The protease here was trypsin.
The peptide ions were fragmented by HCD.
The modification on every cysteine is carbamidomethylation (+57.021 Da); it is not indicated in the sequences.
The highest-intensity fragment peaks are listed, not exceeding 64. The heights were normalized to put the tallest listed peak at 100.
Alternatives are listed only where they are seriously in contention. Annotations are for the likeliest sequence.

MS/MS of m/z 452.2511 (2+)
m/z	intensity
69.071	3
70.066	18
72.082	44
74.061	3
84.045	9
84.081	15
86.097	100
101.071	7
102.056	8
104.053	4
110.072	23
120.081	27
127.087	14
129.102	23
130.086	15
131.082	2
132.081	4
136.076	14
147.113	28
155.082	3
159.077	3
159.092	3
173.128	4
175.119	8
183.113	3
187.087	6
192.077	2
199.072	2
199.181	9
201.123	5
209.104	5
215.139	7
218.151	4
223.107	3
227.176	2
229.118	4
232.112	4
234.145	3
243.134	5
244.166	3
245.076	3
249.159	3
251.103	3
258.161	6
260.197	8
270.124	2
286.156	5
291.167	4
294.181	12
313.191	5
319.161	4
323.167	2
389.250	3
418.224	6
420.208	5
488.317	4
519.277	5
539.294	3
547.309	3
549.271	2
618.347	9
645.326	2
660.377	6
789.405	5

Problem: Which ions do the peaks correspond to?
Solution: {"imm P": 70.07, "imm Q-NH3": 84.05, "imm K-NH3": 84.08, "imm L/I": 86.10, "imm Q": 101.07, "imm M": 104.05, "y1-H2O": 129.10, "y1-NH3": 130.09, "y1": 147.11, "a2": 199.18, "b2": 227.18, "y2": 234.15, "y5": 549.27}

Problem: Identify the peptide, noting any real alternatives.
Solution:
  LLQMPSSK - 95%

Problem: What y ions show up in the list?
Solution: y1, y2 and y5.